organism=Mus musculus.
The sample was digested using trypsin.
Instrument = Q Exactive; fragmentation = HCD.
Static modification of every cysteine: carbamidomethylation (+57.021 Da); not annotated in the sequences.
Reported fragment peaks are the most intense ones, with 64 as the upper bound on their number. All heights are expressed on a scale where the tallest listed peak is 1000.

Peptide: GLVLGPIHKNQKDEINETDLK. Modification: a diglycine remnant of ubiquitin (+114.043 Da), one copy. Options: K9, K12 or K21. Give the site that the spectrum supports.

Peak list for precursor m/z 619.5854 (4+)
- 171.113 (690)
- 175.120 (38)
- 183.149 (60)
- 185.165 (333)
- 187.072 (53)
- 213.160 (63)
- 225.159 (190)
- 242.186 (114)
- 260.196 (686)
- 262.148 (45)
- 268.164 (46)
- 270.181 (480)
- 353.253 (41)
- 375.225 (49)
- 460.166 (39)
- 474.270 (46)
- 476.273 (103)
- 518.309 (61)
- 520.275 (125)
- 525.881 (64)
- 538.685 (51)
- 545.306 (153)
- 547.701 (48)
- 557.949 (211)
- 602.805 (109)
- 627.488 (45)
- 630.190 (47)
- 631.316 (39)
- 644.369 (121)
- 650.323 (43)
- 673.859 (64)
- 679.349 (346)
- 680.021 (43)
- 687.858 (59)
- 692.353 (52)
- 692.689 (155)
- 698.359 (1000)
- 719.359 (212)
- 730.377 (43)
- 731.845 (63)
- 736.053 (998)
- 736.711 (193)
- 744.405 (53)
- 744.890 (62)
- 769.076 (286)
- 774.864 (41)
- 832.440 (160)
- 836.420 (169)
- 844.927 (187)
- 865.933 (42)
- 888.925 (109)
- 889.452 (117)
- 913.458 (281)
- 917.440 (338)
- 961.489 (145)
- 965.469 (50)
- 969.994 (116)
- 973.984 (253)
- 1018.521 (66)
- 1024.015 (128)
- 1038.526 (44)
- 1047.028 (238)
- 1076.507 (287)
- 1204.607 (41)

Result: site K9, GLVLGPIHK(+114.04)NQKDEINETDLK. What is seen for y10(2+) at 602.805 and y10 at 1204.607 fits K9 and does not fit K12. Fits K9, not K21: y2 at 260.196, y7 at 832.440 and y9 at 1076.507.

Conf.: 0.98
What each peak is: y17(3+) = 698.359; y18(3+) = 736.053; b2 = 171.113; y2 = 260.196; b3 = 270.181; y16(3+) = 679.349; internal LV-CO = 185.165; y9 = 1076.507; y19(3+) = 769.076; y14(2+) = 913.458; y17(2+) = 1047.028; y6 = 719.359; y13(2+) = 844.927; y13-NH3(2+) = 836.420; y7 = 832.440; y8 = 961.489; y15(2+) = 969.994; a3 = 242.186; y10(2+) = 602.805; y4 = 476.273; y16(2+) = 1018.521; internal LV = 213.160; y3 = 375.225; internal LGP = 268.164; y17-NH3(2+) = 1038.526; y10 = 1204.607; internal NETD = 460.166